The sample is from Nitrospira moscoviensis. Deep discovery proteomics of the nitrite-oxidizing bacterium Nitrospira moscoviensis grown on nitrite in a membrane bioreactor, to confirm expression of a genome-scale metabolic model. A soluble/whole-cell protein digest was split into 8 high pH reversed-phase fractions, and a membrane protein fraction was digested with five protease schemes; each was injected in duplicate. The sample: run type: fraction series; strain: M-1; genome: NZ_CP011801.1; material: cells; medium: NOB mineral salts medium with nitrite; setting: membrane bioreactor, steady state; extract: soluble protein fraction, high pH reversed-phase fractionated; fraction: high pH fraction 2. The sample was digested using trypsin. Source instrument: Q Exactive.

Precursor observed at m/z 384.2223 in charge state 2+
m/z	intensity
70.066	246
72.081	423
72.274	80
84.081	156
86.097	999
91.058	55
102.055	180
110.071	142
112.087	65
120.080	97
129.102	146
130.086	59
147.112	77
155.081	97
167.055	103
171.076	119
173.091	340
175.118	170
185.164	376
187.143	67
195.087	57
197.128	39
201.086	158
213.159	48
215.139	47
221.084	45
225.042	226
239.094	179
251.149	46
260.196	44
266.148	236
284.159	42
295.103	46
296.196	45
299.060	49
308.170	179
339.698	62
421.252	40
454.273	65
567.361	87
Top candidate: AELGHLK
Estimated confidence: 95%
Mods: none | Backbone bonds with an ion: 4 of 6 | Protein match: Large ribosomal subunit protein uL3 (rplC, A0A0K2G9U3) | Precursor neutral mass: 766.430 Da
Fragment annotation:
- 147.112: y1
- 260.196: y2
- 454.273: y4
- 567.361: y5
- 201.086: b2
- 129.102: y1-H2O
- 130.086: y1-NH3
- 339.698: y6-H2O^2+
- 173.091: a2
- 308.170: int(LGH)
- 421.252: int(LGHL)
- 84.081: imm K-NH3
- 86.097: imm L/I
- 102.055: imm E
- 110.071: imm H